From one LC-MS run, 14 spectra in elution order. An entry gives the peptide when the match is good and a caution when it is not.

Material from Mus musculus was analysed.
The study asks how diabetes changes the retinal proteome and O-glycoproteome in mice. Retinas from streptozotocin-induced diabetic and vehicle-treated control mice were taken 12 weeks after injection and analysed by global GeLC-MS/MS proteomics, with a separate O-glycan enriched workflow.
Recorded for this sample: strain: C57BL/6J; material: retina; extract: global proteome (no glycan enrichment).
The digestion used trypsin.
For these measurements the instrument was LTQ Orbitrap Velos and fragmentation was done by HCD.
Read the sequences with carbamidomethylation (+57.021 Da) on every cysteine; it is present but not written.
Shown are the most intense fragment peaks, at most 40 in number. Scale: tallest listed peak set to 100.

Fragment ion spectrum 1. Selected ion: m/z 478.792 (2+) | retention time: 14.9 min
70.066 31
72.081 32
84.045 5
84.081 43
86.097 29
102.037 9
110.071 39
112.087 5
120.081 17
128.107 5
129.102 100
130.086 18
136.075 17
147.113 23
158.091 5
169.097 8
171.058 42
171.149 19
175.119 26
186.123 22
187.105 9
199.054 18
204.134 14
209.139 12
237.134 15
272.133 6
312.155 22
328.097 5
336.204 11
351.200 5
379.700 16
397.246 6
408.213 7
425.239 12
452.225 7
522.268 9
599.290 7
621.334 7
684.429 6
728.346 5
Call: SGKPAE[Methyl]LLK
Estimated confidence: unlikely
Peak labels: immonium P (70.066), immonium K-17 (84.081), immonium L/I (86.097), y1-18 (129.102), y1-17 (130.086), y1 (147.113), y6 (684.429)

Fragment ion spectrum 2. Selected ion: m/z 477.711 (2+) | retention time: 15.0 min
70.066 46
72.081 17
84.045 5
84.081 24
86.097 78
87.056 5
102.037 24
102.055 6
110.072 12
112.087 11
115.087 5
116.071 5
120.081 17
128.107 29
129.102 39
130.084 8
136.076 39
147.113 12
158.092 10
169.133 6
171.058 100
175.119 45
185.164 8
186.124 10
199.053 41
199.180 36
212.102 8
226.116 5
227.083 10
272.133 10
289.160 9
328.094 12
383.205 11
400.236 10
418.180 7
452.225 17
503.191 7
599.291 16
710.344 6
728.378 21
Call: M[Oxidation]PE[Dehydrated]FYNR
Estimated confidence: likely
Peak labels: immonium P (70.066), immonium N (87.056), immonium R-17 (112.087), immonium F (120.081), immonium Y (136.076), y1-17 (158.092), y1 (175.119), b2-18 (227.083), y2-17 (272.133), y2 (289.160), y3 (452.225), b4 (503.191), y4 (599.291)

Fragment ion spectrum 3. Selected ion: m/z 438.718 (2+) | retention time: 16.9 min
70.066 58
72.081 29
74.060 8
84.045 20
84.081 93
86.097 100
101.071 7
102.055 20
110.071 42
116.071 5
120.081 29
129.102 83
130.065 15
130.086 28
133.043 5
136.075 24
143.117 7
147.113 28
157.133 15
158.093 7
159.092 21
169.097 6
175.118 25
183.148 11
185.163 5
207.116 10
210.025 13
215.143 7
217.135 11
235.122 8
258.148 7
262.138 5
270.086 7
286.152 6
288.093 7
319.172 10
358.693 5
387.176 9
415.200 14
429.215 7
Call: M[Oxidation]S[Dehydrated]VVWEK
Estimated confidence: unlikely
Not ruled out: M[Oxidation]SVVWE[Dehydrated]K - unlikely; TLEAEADK - unlikely
Peak labels, assuming the first: immonium V (72.081), immonium E-18 (84.045), immonium K-17 (84.081), immonium E (102.055), y1-18 (129.102), y1-17 (130.086), y1 (147.113), immonium W (159.092), y2-18 (258.148), b4 (415.200)

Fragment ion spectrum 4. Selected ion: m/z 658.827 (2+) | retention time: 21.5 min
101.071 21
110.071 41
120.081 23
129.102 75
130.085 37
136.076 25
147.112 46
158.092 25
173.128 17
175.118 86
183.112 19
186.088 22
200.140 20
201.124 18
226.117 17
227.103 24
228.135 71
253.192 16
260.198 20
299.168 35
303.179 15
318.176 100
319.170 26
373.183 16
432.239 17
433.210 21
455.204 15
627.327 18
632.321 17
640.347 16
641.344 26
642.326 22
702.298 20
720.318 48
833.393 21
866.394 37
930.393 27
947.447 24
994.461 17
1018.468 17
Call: INAANIATDDE[Methyl]R
Estimated confidence: probable
Formula: C53H89N17O22
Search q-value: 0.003
Peak labels: y1-17 (158.092), y1 (175.118), int NA (186.088), a2 (200.140), b2 (228.135), b3 (299.168), y2 (318.176), y3 (433.210), y6-18 (702.298), y6 (720.318), y7 (833.393), y8 (947.447), y9 (1018.468)

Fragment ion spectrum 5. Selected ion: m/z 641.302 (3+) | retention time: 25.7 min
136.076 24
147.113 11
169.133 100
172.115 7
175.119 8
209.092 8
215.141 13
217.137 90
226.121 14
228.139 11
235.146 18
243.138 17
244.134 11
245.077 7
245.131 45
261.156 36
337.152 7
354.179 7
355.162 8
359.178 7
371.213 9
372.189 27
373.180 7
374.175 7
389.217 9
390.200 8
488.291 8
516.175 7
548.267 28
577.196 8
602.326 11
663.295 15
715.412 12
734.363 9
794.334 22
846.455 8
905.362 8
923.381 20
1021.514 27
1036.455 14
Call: MS[Dehydrated]M[Oxidation]KEVDEQMLNVQNK
Estimated confidence: unlikely
Not ruled out: M[Oxidation]SMKEVD[Dehydrated]EQMLNVQNK - unlikely; M[Oxidation]SMKE[Dehydrated]VDEQMLNVQNK - unlikely; M[Oxidation]SMKEVDE[Dehydrated]QMLNVQNK - unlikely
Same sequence; the site is what is uncertain.
Peak labels, assuming the first: y1 (147.113), y2-17 (244.134), y2 (261.156), y3-17 (372.189), y3 (389.217), y4 (488.291), y5 (602.326), y6 (715.412), y7 (846.455)

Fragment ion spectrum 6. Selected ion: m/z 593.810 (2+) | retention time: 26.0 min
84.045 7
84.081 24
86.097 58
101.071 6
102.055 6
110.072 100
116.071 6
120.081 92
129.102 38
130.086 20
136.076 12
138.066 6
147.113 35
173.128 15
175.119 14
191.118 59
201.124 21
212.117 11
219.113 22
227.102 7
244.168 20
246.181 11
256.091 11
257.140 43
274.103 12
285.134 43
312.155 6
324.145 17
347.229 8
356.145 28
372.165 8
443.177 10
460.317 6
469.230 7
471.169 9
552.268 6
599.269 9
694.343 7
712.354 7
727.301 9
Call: HFSPE[Methyl]DLTVK
Estimated confidence: probable
Formula: C54H83N13O17
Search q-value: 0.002
Peak labels: immonium K-17 (84.081), immonium L/I (86.097), immonium H (110.072), immonium F (120.081), y1-18 (129.102), y1-17 (130.086), y1 (147.113), int TV-28 (173.128), int TV (201.124), y2 (246.181), a2 (257.140), b2 (285.134), y3 (347.229), int PE[Methyl]D (356.145), b3 (372.165), int SPE[Methyl]D (443.177), y4 (460.317), int PE[Methyl]DL (469.230), b6 (727.301)

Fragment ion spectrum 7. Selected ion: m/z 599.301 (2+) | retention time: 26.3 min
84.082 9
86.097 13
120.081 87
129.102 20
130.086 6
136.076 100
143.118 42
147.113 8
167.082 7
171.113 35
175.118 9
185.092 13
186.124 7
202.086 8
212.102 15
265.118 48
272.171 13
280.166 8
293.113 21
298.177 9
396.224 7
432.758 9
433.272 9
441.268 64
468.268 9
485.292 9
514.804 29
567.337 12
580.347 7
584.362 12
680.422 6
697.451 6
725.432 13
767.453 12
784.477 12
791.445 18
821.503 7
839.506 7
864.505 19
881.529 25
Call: YENPNFTGKK
Estimated confidence: likely
Peak labels: immonium K-17 (84.082), immonium F (120.081), y1-18 (129.102), y1-17 (130.086), immonium Y (136.076), y1 (147.113), int GK (186.124), int NP (212.102), a2 (265.118), b2 (293.113), y7^2 (396.224), y4 (433.272), y5 (580.347), y7 (791.445)

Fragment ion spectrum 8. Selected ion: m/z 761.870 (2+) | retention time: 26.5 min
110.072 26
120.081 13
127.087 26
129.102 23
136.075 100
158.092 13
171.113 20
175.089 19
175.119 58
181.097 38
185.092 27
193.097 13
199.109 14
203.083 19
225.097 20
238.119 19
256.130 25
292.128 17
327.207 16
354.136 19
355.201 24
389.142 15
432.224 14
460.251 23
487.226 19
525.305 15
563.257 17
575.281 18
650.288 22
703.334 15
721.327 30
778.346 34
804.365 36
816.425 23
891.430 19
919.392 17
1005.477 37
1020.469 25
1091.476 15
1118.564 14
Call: AMTTLNIQYGD[Dehydrated]SAR
Estimated confidence: likely
Not ruled out: AMTTLNIQYGDS[Dehydrated]AR - unlikely
Same sequence; the site is what is uncertain.
Peak labels, assuming the first: immonium Y (136.075), y1-17 (158.092), a2 (175.089), y1 (175.119), b2 (203.083), y5 (487.226), y6 (650.288), y7 (778.346), y8 (891.430), y9 (1005.477), y10 (1118.564)

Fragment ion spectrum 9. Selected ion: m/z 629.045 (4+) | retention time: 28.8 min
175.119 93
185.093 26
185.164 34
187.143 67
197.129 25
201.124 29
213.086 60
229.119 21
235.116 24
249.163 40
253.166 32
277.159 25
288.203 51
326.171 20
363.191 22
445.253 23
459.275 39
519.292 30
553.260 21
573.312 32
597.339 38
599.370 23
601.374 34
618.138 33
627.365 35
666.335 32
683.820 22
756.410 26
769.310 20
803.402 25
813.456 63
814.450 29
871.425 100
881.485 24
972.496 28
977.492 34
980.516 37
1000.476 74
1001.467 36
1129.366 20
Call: [Acetyl]-LRFPAEDEFPDLSSHNNHM[Oxidation]AK
Estimated confidence: unlikely
Peak labels: y2-17 (201.124), int PDL (326.171), b3 (459.275), a5 (599.370), b5 (627.365), y6-64 (666.335), y12^2 (683.820), b6 (756.410), b7 (871.425), b8 (1000.476)

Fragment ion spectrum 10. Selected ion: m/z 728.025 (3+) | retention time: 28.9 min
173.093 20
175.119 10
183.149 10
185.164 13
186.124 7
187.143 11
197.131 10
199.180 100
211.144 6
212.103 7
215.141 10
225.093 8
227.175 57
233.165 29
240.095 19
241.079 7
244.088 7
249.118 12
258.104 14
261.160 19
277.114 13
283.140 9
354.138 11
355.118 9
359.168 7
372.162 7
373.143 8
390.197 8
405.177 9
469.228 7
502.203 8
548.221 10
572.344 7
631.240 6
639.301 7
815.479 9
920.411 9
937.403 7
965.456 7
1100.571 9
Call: IIIFEQENFQGHSHELSGP
Estimated confidence: possible
Peak labels: y2 (173.093), a2 (199.180), b2 (227.175), int FEQ (405.177), y6 (639.301), y9 (920.411)

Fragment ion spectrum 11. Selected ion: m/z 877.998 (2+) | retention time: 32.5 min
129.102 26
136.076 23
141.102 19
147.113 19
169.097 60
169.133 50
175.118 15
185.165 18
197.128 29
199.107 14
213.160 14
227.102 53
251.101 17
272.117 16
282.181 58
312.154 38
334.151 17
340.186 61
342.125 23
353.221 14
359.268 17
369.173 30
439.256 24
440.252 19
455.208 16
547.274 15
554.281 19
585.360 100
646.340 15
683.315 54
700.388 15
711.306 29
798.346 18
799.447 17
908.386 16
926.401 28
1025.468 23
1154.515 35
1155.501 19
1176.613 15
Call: IAPALISSGISVVEQE[Methyl]K
Estimated confidence: unlikely
Not ruled out: IAPALISSGISVVE[Methyl]QEK - unlikely
Same sequence; the site is what is uncertain.
Peak labels, assuming the first: y1-18 (129.102), y1 (147.113), b3 (282.181), b4 (353.221), y4 (547.274), y5 (646.340), y11 (1176.613)

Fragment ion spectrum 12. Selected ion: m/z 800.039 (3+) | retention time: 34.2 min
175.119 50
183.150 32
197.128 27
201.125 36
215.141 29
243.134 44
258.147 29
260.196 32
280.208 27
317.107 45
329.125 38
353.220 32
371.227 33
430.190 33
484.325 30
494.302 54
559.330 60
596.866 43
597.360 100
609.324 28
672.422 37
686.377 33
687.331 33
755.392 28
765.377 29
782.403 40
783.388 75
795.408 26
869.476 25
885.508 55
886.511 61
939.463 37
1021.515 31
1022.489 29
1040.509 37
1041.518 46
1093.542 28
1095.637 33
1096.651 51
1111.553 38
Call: VSCLGVTDD[Dehydrated]GMAVATGSWDSFLK
Estimated confidence: unlikely
Not ruled out: VSCLGVTD[Dehydrated]DGMAVATGSWDSFLK - unlikely; VSCLGVT[Dehydrated]DDGMAVATGSWDSFLK - unlikely; VS[Dehydrated]CLGVTDDGMAVATGSWDSFLK - unlikely
Same sequence; the site is what is uncertain.
Peak labels, assuming the first: int GVT (258.147), y2 (260.196), b3-18 (329.125), y4 (494.302), y5 (609.324), y6 (795.408), y8 (939.463), y9-18 (1022.489), y9 (1040.509), y9 iso1 (1041.518), y10-18 (1093.542), y10 (1111.553)

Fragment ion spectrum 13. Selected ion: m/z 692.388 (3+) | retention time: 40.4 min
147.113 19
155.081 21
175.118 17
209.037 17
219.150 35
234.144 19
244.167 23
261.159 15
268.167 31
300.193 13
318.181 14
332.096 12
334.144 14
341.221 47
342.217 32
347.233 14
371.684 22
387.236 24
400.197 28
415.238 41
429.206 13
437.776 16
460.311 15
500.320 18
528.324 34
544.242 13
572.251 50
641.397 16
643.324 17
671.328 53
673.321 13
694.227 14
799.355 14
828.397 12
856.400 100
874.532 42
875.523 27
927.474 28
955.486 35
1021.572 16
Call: M[Oxidation]LT[Dehydrated]PMVAGGVVFPGLFLLSK
Estimated confidence: unlikely
Not ruled out: MLT[Dehydrated]PM[Oxidation]VAGGVVFPGLFLLSK - unlikely
Same sequence; the site is what is uncertain.
Peak labels, assuming the first: y1 (147.113), y2 (234.144), int PGL (268.167), int GLF (318.181), y3 (347.233), y8^2 (437.776), y4 (460.311), b5 (572.251), int PGLFLL (641.397), b6 (671.328), b9 (856.400), y8 (874.532), a10 (927.474), b10 (955.486)

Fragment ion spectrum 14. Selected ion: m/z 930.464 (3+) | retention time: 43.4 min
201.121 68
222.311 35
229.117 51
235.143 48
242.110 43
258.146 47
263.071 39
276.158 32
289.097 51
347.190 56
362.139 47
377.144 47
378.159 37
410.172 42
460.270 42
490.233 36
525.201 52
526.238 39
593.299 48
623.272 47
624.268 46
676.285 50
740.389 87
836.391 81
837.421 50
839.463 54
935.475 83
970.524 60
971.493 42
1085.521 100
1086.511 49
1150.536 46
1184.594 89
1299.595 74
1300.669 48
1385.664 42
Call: YVM[Oxidation]DVEEITPAIVETFVNDFLAEK isolated at M+1
Estimated confidence: probable
Formula: C127H194N26O42S
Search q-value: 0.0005
Peak labels: a2 (235.143), y2-18 (258.146), y2 (276.158), y3 (347.190), int NDF (377.144), b3 (410.172), y4 (460.270), b4 (525.201), b5 (624.268), y8 (935.475)